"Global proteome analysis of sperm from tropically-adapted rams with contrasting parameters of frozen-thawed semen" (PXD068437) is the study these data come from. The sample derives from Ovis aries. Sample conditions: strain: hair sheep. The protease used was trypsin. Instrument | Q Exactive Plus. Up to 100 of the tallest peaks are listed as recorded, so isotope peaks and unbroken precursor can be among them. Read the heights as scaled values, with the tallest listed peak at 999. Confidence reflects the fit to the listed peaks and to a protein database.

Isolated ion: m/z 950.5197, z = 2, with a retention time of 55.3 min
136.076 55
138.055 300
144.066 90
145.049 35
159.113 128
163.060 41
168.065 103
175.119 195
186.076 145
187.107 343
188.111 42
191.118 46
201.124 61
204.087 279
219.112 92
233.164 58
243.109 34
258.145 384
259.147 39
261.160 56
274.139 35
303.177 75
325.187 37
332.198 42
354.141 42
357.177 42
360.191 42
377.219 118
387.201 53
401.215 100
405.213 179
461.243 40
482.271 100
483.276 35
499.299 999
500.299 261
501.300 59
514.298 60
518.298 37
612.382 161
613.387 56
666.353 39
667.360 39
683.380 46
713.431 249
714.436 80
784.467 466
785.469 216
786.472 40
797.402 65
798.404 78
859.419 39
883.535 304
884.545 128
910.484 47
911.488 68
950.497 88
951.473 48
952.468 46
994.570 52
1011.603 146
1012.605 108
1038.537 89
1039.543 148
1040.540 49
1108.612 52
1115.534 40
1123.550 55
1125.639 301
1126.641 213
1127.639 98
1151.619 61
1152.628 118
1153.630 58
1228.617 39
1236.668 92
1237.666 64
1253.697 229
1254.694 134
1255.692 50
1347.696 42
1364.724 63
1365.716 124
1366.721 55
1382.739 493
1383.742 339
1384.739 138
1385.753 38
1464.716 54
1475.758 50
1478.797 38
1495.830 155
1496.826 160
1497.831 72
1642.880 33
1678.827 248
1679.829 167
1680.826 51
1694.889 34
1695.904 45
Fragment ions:
175.119: y(1)
303.177: y(2)
499.299: y(4)
612.382: y(5)
713.431: y(6)
784.467: y(7)
883.535: y(8)
1011.603: y(9)
1125.639: y(10)
1253.697: y(11)
1382.739: y(12)
1495.830: y(13)
1642.880: y(14)
187.107: b(2)
258.145: b(3)
405.213: b(4)
518.298: b(5)
482.271: y(4)-NH3
994.570: y(9)-NH3
1108.612: y(10)-NH3
1236.668: y(11)-NH3
1364.724: y(12)-H2O
1365.716: y(12)-NH3
1478.797: y(13)-NH3
1695.904: y(15)-H2O
387.201: b(4)-H2O
159.113: a(2)
377.219: a(4)
191.118: internal AF-CO
219.112: internal AF
233.164: internal FI-CO
243.109: internal QN
261.160: internal FI
325.187: internal PVQ
332.198: internal AFI
461.243: internal AFIE
188.111: b(2) iso1
259.147: b(3) iso1
483.276: y(4)-NH3 iso1
500.299: y(4) iso1
501.300: y(4) iso2
613.387: y(5) iso1
714.436: y(6) iso1
785.469: y(7) iso1
786.472: y(7) iso2
884.545: y(8) iso1
1012.605: y(9) iso1
1126.641: y(10) iso1
1127.639: y(10) iso2
1237.666: y(11)-NH3 iso1
1254.694: y(11) iso1
1255.692: y(11) iso2
1366.721: y(12)-NH3 iso1
1383.742: y(12) iso1
1384.739: y(12) iso2
1385.753: y(12) iso3
1496.826: y(13) iso1
1497.831: y(13) iso2
Ranking:
1. SVAFIEQNQVATLPVQR: 99%
Calculated monoisotopic mass: 1899.0214 Da; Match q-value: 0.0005; Taxon: Ovis aries; Cleavage: one end was not made by the enzyme; Residues the ladder does not order: S1-V2, P14-V15